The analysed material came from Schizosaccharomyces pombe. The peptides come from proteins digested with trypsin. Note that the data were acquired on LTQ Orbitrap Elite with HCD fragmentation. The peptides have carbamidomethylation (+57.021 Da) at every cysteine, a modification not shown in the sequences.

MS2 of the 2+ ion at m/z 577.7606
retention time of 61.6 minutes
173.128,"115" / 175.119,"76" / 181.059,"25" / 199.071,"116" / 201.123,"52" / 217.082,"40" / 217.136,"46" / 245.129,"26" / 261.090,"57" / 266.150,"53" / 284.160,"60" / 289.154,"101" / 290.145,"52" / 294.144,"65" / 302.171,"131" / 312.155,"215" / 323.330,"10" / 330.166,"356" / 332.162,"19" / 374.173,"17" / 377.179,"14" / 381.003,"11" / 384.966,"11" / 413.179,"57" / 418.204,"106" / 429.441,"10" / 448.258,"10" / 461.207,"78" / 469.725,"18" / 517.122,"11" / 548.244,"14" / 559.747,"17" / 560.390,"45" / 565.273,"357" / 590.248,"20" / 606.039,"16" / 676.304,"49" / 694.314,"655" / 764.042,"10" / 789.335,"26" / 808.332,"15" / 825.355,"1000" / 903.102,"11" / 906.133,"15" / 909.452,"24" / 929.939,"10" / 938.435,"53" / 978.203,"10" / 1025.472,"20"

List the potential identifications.
[Acetyl]-SSLMEFQDR
Confidence: 99%
Also possible: none close

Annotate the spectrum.
173.128 is internal SL-CO; 175.119 is y1+; 199.071 is b2-H2O+; 201.123 is internal SL; 217.082 is b2+; 217.136 is internal LM-CO; 245.129 is internal LM; 261.090 is internal ME; 290.145 is y2+; 302.171 is a3+; 312.155 is b3-H2O+; 330.166 is b3+; 332.162 is internal SLM; 374.173 is internal LME; 413.179 is y6++; 418.204 is y3+; 461.207 is b4+; 469.725 is y7++; 548.244 is y4-NH3+; 565.273 is y4+; 590.248 is b5+; 676.304 is y5-H2O+; 694.314 is y5+; 808.332 is y6-NH3+; 825.355 is y6+; 938.435 is y7+; 1025.472 is y8+

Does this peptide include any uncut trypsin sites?
No, none.

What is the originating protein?
Pre-mRNA-splicing factor sap114 (sap114, O13900), residues 2 to 10.

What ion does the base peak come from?
m/z 825.355 is due to y6+, that is, the last 6 residues (MEFQDR), charge 1+.